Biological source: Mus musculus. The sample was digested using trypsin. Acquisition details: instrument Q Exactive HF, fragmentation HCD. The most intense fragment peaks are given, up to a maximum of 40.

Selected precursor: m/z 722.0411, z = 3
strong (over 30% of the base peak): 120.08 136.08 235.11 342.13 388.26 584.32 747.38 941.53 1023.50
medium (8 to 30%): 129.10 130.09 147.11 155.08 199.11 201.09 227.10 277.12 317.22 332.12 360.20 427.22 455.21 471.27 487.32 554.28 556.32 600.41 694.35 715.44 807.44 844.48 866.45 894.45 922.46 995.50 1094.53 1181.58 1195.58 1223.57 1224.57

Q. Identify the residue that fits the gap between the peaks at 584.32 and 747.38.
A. It works out to 163.06, which fits tyrosine (Y) (residue mass 163.06).

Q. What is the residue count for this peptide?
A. 19 amino acid residues.

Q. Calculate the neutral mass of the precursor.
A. The m/z less the proton mass (1.00728), all multiplied by 3, is 2163.101 Da.

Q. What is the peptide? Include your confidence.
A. ALRNEYFEAEPEDLVAGIK, 0.99

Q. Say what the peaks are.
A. y1 +K (147.11); y3 +GI (317.22); y4 +A (388.26); y5 +V (487.32); y6 +L (600.41); y7 +D (715.44); y8 +E (844.48); y9 +P (941.53); y9 2+ (471.27); b5 (584.32); b6 +Y (747.38); b7 +F (894.45); b8 +E (1023.50); b9 +A (1094.53); b10 +E (1223.57); y1-H2O (129.10); y1-NH3 (130.09); a5 (556.32); a7 (866.45); a8 (995.50); a10 (1195.58); int. EP-CO (199.11); int. EA (201.09); int. EP (227.10); int. FE (277.12); int. PED (342.13); int. PEDL (455.21); int. PEDLV (554.28); F immonium (120.08); Y immonium (136.08); b10 M+1 (1224.57)
Another precursor seems to contribute: DFSATDLTEFAAR [z=2] - y6 (694.35); y7 (807.44); y8 (922.46); y11 (1181.58)